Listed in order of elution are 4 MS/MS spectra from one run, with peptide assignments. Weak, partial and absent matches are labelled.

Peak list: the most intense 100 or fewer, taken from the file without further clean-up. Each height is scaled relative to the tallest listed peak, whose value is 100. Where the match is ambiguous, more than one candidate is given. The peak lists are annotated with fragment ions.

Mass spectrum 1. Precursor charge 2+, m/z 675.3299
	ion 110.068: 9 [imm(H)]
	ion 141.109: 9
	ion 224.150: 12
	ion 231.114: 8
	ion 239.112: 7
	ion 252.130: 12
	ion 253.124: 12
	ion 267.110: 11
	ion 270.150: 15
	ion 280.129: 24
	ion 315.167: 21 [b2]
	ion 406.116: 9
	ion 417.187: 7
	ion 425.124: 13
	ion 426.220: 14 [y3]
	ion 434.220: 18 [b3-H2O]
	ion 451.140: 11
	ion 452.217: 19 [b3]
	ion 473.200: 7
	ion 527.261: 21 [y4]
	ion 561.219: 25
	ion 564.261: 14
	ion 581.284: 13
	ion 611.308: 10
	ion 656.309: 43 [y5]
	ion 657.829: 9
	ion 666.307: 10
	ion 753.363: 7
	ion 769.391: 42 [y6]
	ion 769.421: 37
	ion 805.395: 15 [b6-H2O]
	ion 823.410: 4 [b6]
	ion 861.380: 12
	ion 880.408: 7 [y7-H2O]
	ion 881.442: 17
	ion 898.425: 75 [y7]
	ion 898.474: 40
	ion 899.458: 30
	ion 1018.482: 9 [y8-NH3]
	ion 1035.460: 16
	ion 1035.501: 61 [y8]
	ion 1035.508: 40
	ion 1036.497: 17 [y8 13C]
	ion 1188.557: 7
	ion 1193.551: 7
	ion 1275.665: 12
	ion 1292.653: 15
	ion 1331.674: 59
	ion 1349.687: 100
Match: [+57.0215]-EKHELETHNR (prob. 35%) or EK[+57.0215]HELETHNR (prob. 25%) or E[+57.0215]KHELETHNR (prob. 15%) or another sequence or form (prob. 25%)

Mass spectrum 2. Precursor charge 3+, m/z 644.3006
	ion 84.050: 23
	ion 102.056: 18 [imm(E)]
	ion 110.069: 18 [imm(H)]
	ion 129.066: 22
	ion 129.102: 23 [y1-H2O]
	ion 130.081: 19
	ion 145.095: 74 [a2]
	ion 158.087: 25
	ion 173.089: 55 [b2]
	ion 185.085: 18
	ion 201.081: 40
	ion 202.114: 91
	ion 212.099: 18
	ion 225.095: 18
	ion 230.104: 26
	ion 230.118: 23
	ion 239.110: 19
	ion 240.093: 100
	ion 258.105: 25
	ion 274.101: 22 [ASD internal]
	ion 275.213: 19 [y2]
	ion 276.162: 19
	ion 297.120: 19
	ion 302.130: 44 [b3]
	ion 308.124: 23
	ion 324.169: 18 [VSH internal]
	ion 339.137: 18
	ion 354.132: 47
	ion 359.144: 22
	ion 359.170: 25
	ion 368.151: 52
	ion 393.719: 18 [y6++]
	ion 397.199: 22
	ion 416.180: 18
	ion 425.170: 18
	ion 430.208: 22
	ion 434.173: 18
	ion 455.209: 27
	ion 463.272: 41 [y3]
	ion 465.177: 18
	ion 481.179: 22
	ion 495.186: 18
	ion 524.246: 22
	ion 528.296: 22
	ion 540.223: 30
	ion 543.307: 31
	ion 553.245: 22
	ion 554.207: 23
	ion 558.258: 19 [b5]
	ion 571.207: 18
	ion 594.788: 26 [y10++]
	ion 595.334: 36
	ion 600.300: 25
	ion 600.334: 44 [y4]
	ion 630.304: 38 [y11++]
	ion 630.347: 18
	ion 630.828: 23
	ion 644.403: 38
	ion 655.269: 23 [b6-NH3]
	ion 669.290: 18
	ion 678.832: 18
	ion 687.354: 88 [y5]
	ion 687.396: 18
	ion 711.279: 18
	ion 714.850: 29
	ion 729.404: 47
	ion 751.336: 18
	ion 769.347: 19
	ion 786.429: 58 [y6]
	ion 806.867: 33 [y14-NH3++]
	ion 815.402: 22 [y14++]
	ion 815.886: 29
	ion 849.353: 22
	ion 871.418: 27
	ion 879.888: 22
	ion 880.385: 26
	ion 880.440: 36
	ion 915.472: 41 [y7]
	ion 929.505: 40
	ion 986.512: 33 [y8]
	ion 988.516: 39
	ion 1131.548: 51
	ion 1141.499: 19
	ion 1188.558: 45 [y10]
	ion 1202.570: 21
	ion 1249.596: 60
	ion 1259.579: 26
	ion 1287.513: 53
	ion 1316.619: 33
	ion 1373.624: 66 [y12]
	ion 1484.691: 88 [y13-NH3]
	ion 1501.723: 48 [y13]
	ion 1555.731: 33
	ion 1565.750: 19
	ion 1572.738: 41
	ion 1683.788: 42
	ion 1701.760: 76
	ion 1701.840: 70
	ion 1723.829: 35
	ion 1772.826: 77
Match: TAEQQNASDAEVSHM[+57.0215]KK (prob. 30%) or TAEQQNASDAEVSH[+57.0215]MKK (prob. 20%) or TAEQQNASDAEVSHMK[+57.0215]K (prob. 20%) or another sequence or form (prob. 30%)

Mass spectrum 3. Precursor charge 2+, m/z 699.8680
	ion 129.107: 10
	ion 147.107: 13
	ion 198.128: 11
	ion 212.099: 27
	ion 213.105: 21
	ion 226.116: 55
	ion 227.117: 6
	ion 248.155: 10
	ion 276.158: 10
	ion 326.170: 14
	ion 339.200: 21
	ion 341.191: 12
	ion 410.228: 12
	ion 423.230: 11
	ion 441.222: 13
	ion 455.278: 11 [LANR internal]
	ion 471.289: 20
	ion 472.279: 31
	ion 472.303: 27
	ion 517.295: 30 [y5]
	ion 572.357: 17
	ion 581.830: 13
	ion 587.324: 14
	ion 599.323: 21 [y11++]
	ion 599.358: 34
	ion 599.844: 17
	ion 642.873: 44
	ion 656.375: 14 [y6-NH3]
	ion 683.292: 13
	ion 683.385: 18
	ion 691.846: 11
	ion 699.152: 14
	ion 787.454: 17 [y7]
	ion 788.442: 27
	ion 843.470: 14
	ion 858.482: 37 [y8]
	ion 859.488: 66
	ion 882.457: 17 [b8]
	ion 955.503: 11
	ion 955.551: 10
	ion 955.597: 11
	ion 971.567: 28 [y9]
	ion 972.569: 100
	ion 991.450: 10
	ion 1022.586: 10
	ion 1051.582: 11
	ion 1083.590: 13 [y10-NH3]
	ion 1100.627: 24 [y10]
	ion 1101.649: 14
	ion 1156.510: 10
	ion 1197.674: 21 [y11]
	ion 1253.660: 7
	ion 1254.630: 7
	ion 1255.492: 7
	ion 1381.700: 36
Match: NSPQ[+0.9840]LANRPTATK (prob. 85%) or another sequence or form (prob. 15%)
Modifications: deamidation on Q4
Formula: C58H99N19O21
Calculated monoisotopic mass: 1397.7263 Da
Error: -3.5 ppm
Matched intensity: 21%
Bond coverage: 6 of 12

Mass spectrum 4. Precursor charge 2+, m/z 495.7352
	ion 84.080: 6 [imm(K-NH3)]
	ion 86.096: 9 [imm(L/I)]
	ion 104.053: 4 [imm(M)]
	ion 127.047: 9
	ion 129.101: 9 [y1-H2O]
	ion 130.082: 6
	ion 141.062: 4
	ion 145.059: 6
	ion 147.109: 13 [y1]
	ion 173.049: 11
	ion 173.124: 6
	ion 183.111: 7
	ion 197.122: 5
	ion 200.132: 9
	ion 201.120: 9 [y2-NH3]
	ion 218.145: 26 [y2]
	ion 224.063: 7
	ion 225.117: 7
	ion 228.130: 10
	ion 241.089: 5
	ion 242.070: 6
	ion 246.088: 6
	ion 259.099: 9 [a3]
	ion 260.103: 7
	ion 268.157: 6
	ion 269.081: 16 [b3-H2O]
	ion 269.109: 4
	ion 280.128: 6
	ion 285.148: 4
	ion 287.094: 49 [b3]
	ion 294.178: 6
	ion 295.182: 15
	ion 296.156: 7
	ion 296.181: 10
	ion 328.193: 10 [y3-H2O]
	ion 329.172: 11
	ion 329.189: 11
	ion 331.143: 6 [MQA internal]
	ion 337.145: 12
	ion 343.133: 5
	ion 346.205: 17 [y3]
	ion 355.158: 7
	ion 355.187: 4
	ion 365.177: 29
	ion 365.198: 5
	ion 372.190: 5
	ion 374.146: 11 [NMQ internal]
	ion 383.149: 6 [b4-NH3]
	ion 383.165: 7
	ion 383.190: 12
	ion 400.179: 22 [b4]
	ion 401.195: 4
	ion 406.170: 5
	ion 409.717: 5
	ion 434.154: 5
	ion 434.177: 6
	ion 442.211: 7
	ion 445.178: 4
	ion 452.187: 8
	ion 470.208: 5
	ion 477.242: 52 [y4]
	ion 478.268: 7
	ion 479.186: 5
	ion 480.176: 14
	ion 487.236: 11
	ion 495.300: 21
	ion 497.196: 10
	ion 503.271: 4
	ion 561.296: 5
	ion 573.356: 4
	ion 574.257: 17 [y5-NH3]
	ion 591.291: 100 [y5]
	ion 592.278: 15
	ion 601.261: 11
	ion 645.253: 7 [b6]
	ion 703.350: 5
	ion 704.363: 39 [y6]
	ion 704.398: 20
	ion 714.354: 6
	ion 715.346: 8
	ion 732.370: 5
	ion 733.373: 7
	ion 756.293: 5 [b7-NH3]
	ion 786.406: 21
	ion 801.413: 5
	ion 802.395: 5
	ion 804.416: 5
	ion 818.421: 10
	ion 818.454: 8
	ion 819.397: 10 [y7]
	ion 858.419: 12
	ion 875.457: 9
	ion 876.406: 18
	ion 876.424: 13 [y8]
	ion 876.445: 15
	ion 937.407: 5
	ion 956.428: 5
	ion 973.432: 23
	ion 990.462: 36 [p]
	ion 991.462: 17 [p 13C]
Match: NGN[+0.9840]LNMQAK (prob. 50%) or N[+0.9840]GNLNMQAK (prob. 50%)

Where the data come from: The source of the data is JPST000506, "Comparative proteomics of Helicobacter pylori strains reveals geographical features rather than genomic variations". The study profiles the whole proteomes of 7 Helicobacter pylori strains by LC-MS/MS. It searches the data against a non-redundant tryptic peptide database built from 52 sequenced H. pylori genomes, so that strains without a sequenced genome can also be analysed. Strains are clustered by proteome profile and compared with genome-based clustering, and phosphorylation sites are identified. Conditions of this sample: organism: Helicobacter pylori. Digestion: trypsin.